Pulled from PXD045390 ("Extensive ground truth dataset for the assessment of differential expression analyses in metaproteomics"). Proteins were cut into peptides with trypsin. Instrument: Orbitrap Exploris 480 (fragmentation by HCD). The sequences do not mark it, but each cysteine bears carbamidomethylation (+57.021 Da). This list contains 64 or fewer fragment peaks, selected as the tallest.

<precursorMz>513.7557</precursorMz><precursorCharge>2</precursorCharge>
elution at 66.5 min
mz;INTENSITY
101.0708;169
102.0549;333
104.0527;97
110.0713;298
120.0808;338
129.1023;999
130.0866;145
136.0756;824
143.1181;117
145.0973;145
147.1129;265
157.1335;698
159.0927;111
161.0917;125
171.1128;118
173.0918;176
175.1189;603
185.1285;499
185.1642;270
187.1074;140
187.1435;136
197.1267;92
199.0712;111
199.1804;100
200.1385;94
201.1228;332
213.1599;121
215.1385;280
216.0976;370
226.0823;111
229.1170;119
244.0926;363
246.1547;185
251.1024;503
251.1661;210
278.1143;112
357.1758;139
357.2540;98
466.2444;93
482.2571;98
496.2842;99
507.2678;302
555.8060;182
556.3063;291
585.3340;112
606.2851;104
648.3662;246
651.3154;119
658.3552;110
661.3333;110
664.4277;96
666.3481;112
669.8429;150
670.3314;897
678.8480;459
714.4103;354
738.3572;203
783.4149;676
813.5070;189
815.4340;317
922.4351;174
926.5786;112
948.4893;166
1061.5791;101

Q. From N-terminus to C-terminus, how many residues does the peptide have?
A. Residues: 8.

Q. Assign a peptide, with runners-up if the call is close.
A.
1. NELYNFAR (very strong)

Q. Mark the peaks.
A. 102.0549 -> imm. E, 120.0808 -> imm. F, 136.0756 -> imm. Y, 175.1189 -> y(1), 216.0976 -> a(2), 226.0823 -> b(2)-H2O, 244.0926 -> b(2), 246.1547 -> y(2), 357.1758 -> b(3), 507.2678 -> y(4), 670.3314 -> y(5), 783.4149 -> y(6)